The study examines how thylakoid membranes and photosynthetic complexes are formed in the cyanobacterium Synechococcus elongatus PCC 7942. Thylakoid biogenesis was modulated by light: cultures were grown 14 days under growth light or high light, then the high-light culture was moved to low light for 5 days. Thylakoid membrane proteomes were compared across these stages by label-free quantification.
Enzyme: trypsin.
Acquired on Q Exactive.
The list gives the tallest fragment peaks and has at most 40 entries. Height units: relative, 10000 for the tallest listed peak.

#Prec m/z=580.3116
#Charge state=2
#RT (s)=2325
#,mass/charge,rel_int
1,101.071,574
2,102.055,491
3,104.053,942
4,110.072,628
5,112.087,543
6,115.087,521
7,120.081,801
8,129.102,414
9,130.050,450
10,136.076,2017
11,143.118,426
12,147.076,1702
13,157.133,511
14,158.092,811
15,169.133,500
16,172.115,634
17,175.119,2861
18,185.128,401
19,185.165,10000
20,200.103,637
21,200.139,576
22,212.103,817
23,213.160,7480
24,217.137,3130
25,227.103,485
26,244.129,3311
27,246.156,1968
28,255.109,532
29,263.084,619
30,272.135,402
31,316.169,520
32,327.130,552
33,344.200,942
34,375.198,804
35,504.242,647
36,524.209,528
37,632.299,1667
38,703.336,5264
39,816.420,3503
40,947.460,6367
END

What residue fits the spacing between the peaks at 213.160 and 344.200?
gap=131.040; residue=methionine (M); residue mass=131.040

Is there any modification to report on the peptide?
None to report.

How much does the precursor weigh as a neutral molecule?
The calculation (m/z − 1.00728) × 2 returns 1158.609 Da.

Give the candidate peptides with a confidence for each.
VIMLAQEEAR - near certain, 99%

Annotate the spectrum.
101.07 Imm-Q, 102.06 Imm-E, 104.05 Imm-M, 112.09 Imm-R-NH3, 157.13 int(LA-CO), 158.09 y1-NH3, 175.12 y1, 185.13 int(LA), 185.17 a2, 200.10 int(AQ), 213.16 b2, 246.16 y2, 316.17 int(MLA), 344.20 b3, 375.20 y3, 504.24 y4, 632.30 y5, 703.34 y6, 816.42 y7, 947.46 y8